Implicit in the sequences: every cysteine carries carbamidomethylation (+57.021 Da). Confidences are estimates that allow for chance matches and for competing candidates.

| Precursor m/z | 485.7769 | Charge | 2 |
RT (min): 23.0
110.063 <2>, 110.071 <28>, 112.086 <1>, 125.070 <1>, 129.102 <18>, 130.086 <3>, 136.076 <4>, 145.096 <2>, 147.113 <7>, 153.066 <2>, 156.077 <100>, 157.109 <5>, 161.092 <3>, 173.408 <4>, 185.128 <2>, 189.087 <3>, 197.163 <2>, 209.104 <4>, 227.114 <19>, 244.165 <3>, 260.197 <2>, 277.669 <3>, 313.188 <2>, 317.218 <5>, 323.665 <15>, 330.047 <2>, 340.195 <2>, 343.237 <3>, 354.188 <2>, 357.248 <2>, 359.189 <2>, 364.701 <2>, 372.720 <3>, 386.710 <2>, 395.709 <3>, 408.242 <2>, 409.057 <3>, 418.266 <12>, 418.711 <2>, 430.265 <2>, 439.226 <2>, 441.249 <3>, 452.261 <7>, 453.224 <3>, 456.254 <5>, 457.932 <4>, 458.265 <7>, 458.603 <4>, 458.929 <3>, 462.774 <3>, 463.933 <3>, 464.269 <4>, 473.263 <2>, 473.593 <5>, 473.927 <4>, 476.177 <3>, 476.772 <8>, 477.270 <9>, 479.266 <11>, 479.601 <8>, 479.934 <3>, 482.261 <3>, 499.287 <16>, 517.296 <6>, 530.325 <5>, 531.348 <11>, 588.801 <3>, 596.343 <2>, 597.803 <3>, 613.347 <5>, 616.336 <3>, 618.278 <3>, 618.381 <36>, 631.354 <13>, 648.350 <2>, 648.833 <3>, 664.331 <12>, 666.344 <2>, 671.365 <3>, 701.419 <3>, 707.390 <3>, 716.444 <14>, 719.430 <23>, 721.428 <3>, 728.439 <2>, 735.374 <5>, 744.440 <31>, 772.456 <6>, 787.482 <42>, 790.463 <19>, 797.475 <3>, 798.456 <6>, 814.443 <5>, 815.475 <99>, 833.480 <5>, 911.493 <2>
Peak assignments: H immonium = 110.071, R-NH3 immonium = 112.086, Y immonium = 136.076, y1 = 156.077, int LA = 185.128, y2-H2O = 209.104, y2 = 227.114, y5++ = 277.669, y3 = 340.195, b6++ = 372.720, b7++ = 408.242, y4 = 441.249, prec-H2O++ = 476.772, prec-NH3++ = 477.270, b5-H2O = 613.347, b5 = 631.354, a6 = 716.444, b6 = 744.440, a7 = 787.482, b7-H2O = 797.475, b7-NH3 = 798.456, y7 = 814.443, b7 = 815.475
Peptide matches:
#1 RPYLTLAH - 0.99
Modifications: none
Calculated monoisotopic mass: 969.5396 Da
Backbone bonds with an ion: 6 of 7
Observed mass: 969.539 Da
Stretches of unproven order: P2-Y3

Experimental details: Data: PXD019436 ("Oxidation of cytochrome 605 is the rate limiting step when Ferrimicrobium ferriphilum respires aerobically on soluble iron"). Material from Ferrimicrobium acidiphilum DSM 19497 was analysed. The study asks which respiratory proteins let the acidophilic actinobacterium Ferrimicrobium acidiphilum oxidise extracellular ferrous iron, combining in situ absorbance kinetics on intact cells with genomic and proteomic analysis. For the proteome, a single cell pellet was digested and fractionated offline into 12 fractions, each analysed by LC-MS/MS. The sample: strain: DSM 19497; material: cells. The enzyme used for digestion was trypsin. The fragmentation method was HCD, and the measurements were made on Orbitrap Fusion.